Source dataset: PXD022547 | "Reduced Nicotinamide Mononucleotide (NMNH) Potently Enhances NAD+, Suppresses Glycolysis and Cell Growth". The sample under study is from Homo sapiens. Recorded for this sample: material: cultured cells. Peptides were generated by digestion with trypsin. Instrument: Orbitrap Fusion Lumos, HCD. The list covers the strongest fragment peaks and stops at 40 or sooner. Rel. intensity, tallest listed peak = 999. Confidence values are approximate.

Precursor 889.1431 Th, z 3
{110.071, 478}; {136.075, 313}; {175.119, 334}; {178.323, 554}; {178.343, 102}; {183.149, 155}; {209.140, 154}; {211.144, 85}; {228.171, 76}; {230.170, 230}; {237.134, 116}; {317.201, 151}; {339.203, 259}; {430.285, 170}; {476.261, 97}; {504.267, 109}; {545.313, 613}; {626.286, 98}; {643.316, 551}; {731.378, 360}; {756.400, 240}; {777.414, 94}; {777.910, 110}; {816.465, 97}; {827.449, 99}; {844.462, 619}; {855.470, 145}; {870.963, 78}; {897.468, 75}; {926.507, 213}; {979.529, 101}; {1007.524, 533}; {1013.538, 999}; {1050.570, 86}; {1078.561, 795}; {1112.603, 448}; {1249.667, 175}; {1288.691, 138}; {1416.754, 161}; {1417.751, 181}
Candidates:
1) (tmt)-SIN(deam)GELYAPLQHVSAVLPGGAADR, probability 0.99
Modifications: a TMT 6/10/11-plex tag on the N-terminus and deamidation on N3
Elemental formula: C115[13C]4H190N31[15N]O37
Precursor mass error: +0.0 ppm
Bond coverage: 16 of 23
Protein match: Sorting nexin-27 (SNX27, Q96L92)
Protein's organism: Homo sapiens
Peaks accounted for:
- 110.071: H immonium
- 136.075: Y immonium
- 175.119: y1
- 183.149: internal PL-CO
- 209.140: internal HV-CO
- 211.144: internal PL
- 230.170: whole tag
- 237.134: internal HV
- 317.201: b1
- 339.203: internal PLQ
- 430.285: b2
- 476.261: internal PLQH
- 545.313: b3
- 626.286: y7-NH3
- 643.316: y7
- 731.378: b5
- 756.400: y8
- 777.414: b12 2+
- 777.910: b12 2+ isotope
- 816.465: a6
- 844.462: b6
- 855.470: y9
- 897.468: b15-NH3 2+
- 926.507: y10
- 979.529: a7
- 1007.524: b7
- 1013.538: y11
- 1050.570: a8
- 1078.561: b8
- 1112.603: y12
- 1249.667: y13
- 1288.691: b10
- 1416.754: b11
- 1417.751: b11 isotope